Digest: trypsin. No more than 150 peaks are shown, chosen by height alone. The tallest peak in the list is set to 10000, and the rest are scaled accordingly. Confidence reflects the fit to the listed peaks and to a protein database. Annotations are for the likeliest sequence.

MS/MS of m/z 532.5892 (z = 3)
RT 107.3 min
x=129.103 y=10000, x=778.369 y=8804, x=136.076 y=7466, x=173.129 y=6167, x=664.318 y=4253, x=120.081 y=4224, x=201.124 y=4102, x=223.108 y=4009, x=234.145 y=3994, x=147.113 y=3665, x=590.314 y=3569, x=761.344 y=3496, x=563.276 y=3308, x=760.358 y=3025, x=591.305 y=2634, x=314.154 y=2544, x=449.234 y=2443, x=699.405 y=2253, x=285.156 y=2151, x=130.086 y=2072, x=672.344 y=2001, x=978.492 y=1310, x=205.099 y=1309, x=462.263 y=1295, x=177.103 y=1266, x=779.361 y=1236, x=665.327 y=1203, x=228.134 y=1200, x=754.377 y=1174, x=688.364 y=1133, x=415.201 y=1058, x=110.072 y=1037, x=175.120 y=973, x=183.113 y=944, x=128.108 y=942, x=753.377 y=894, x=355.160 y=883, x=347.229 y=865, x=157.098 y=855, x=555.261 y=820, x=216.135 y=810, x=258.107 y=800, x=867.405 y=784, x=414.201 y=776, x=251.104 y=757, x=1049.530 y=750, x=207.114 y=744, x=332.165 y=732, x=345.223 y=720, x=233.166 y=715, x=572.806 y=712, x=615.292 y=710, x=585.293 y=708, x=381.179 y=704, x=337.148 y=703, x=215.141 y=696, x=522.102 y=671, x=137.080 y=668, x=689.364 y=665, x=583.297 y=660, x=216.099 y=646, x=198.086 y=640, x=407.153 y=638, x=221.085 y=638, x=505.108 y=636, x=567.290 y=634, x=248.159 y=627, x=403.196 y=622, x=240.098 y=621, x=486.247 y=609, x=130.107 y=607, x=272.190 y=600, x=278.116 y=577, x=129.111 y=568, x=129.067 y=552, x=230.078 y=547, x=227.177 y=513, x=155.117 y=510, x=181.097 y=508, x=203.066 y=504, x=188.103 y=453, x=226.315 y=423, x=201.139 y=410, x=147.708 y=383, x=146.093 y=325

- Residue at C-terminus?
  K (lysine).

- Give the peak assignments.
  147.113 is y1+; 234.145 is y2+; 347.229 is y3+; 590.314 is y5+; 753.377 is y6+; 157.098 is b2+; 285.156 is b3+; 414.201 is b4+; 130.086 is y1-NH3+; 216.135 is y2-H2O+; 129.103 is a2+; 407.153 is internal NYE; 136.076 is imm Y; 130.107 is a2+ isotope; 137.080 is imm Y isotope

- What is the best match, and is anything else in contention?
  - GVQELSDNYENLSK - 0.98

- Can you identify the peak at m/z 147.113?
  m/z 147.113, ion y1+, the last residue (K), charge 1+.